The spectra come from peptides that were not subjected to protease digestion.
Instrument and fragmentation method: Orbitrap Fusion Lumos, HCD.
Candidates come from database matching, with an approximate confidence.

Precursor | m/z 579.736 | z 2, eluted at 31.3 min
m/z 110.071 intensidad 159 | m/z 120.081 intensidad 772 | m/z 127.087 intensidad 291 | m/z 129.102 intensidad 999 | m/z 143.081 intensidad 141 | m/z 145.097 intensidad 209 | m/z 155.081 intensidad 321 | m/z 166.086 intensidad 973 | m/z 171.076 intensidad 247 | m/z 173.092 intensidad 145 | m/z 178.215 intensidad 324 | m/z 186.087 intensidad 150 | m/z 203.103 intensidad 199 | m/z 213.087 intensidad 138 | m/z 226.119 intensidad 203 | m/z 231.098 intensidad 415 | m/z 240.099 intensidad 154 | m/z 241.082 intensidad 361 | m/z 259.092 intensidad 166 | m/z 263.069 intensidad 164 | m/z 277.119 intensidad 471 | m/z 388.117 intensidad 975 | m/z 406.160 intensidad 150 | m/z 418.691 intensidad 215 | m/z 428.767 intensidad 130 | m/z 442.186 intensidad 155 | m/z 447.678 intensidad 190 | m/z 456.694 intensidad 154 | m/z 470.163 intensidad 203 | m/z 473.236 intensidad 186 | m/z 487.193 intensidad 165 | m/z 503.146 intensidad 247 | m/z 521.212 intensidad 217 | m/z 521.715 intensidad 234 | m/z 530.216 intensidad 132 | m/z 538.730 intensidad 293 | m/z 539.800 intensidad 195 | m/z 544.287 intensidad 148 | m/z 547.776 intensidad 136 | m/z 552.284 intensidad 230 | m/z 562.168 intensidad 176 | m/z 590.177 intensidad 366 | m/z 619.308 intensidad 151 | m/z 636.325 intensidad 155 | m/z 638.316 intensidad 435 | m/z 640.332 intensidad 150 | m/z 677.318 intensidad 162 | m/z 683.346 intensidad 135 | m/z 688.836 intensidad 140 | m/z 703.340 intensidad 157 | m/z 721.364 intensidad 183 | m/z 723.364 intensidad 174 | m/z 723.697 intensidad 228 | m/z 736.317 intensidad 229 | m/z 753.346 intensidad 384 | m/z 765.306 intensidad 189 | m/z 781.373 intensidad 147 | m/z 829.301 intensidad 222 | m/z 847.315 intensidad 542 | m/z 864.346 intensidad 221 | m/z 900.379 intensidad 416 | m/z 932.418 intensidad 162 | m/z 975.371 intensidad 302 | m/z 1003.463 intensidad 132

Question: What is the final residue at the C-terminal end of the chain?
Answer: F = phenylalanine.

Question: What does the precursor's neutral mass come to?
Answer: Applying (m/z − 1.00728) × 2 yields 1157.457 Da.

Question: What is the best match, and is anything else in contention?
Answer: EEM[+15.9949]DSKEQF [0.99]

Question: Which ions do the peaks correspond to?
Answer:
F immonium 120.08
y1 166.09
a2 231.10
b2-18 241.08
b2 259.09
int. M[+15.9949]D 263.07
y2-17 277.12
b3-18 388.12
y3-17 406.16
int. SKEQ 473.24
b4-18 503.15
b5-18 590.18
y5 638.32
y6-17 736.32
y6 753.35
b7-18 847.32
y7 900.38
b8-18 975.37